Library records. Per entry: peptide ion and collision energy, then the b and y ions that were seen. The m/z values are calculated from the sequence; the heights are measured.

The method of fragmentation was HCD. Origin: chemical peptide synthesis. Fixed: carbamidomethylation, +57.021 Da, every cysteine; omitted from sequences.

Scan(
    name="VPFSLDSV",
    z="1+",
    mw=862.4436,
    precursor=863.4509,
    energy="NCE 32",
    mzs=[118.086, 197.128, 205.118, 320.145, 344.197, 431.229, 433.229, 520.261, 544.313, 659.340, 667.330, 746.372, 764.383],
    intensities=[2, 100, 16, 11, 46, 81, 3, 11, 22, 69, 5, 38, 88],
    annotation=["y1+", "b2+", "y2+", "y3+", "b3+", "b4+", "y4+", "y5+", "b5+", "b6+", "y6+", "b7+", "y7+"]
)

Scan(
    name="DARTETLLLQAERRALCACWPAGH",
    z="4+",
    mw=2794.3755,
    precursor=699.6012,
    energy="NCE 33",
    mzs=[156.077, 187.071, 213.098, 284.135, 343.172, 381.188, 485.568, 567.267, 573.263, 671.354, 674.310, 690.369, 743.712, 787.394, 805.739, 818.411, 838.090, 861.769, 870.444, 880.776, 900.479, 1013.563],
    intensities=[100, 2, 42, 3, 2, 13, 5, 2, 1, 28, 2, 3, 12, 4, 11, 3, 5, 22, 2, 44, 4, 1],
    annotation=["y1+", "b2+", "y2+", "y3+", "b3+", "y4+", "y12+++", "y5+", "b5+", "b12++", "b6+", "b18+++", "b19+++", "b7+", "b20+++", "y21+++", "b21+++", "b22+++", "y22+++", "b23+++", "b8+", "b9+"]
)

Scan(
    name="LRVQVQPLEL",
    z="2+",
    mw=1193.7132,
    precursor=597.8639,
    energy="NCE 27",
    mzs=[132.102, 261.145, 270.192, 362.727, 374.229, 411.253, 467.795, 471.281, 497.319, 532.317, 596.388, 599.340, 724.446, 934.583, 1063.626],
    intensities=[5, 8, 2, 19, 1, 26, 7, 33, 4, 14, 12, 3, 100, 29, 10],
    annotation=["y1+", "y2+", "b2+", "b6++", "y3+", "b7++", "b8++", "y4+", "b4+", "b9++", "b5+", "y5+", "b6+", "b8+", "b9+"]
)

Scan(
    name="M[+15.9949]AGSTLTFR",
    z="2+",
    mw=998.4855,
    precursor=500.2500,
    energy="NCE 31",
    mzs=[175.119, 219.080, 276.101, 322.187, 363.133, 423.235, 536.319, 637.367, 724.399, 781.420, 852.457],
    intensities=[10, 36, 7, 8, 3, 34, 26, 27, 27, 100, 31],
    annotation=["y1+", "b2+", "b3+", "y2+", "b4+", "y3+", "y4+", "y5+", "y6+", "y7+", "y8+"]
)

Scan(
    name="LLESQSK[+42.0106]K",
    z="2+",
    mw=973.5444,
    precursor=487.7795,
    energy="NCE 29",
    mzs=[147.113, 227.175, 317.218, 356.218, 404.250, 431.237, 532.309, 619.341, 748.384, 861.468],
    intensities=[7, 28, 7, 3, 12, 4, 4, 36, 100, 21],
    annotation=["y1+", "b2+", "y2+", "b3+", "y3+", "y7++", "y4+", "y5+", "y6+", "y7+"]
)

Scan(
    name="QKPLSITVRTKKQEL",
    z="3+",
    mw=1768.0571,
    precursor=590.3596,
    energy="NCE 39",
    mzs=[132.102, 389.203, 626.890, 651.891, 708.433, 756.959, 902.542, 1001.610, 1102.658, 1215.742, 1302.774, 1415.858],
    intensities=[34, 16, 38, 46, 44, 100, 14, 16, 62, 24, 89, 28],
    annotation=["y1+", "y3+", "b11++", "y11++", "y12++", "y13++", "y7+", "y8+", "y9+", "y10+", "y11+", "y12+"]
)

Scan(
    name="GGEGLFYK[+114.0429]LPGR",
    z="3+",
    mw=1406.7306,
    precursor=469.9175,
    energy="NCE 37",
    mzs=[115.050, 165.100, 175.119, 232.140, 244.093, 301.114, 329.193, 342.711, 414.198, 424.243, 442.277, 561.267, 684.415, 847.478, 966.468, 994.547],
    intensities=[10, 7, 19, 9, 6, 4, 100, 2, 2, 3, 35, 1, 21, 14, 1, 7],
    annotation=["b2+", "y3++", "y1+", "y2+", "b3+", "b4+", "y3+", "y5++", "b5+", "y6++", "y4+", "b6+", "y5+", "y6+", "b8+", "y7+"]
)

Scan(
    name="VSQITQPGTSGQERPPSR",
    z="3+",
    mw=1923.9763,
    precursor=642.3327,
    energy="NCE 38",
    mzs=[175.119, 187.108, 306.682, 315.166, 428.250, 456.257, 463.744, 507.260, 557.784, 586.294, 612.358, 634.821, 698.850, 749.374, 805.916, 869.945, 913.461, 1013.512, 1171.581, 1268.634],
    intensities=[9, 3, 2, 8, 2, 26, 2, 3, 3, 7, 5, 100, 9, 45, 20, 4, 4, 1, 1, 4],
    annotation=["y1+", "b2+", "y5++", "b3+", "b4+", "y4+", "y8++", "y9++", "y10++", "y11++", "y5+", "y12++", "y13++", "y14++", "y15++", "y16++", "y17++", "y9+", "y11+", "y12+"]
)

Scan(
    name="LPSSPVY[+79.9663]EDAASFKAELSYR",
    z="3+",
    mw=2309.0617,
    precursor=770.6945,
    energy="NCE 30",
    mzs=[175.119, 211.144, 298.176, 385.208, 425.214, 433.740, 538.298, 550.790, 586.309, 621.828, 667.341, 679.341, 738.378, 743.862, 865.377, 866.473, 914.911, 963.438, 1006.954, 1013.541, 1050.470, 1068.429, 1098.996, 1100.573, 1171.611, 1242.648],
    intensities=[6, 22, 8, 16, 9, 7, 12, 11, 5, 21, 18, 5, 44, 8, 24, 11, 12, 100, 38, 9, 51, 7, 11, 12, 9, 4],
    annotation=["y1+", "b2+", "b3+", "b4+", "y3+", "y7++", "y4+", "y9++", "y10++", "y11++", "y5+", "y12++", "y6+", "y13++", "y14++", "y7+", "y15++", "y16++", "y17++", "y8+", "y18++", "b9+", "y19++", "y9+", "y10+", "y11+"]
)

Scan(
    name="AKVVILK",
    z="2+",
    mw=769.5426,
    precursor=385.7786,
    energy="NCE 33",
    mzs=[147.113, 200.139, 260.197, 299.208, 350.260, 373.281, 398.276, 472.349, 511.360, 571.418, 624.444, 699.513],
    intensities=[87, 30, 100, 41, 11, 29, 40, 30, 36, 54, 3, 5],
    annotation=["y1+", "b2+", "y2+", "b3+", "y6++", "y3+", "b4+", "y4+", "b5+", "y5+", "b6+", "y6+"]
)

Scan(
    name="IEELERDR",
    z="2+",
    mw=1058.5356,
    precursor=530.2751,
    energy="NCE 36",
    mzs=[175.119, 243.134, 288.148, 290.146, 344.690, 372.177, 409.212, 446.247, 473.733, 485.261, 575.290, 614.303, 688.374, 770.404, 817.416, 885.431, 946.459],
    intensities=[100, 58, 3, 13, 41, 25, 69, 6, 42, 2, 5, 1, 6, 7, 9, 42, 8],
    annotation=["y1+", "b2+", "y4++", "y2+", "y5++", "b3+", "y6++", "y3+", "y7++", "b4+", "y4+", "b5+", "y5+", "b6+", "y6+", "b7+", "y7+"]
)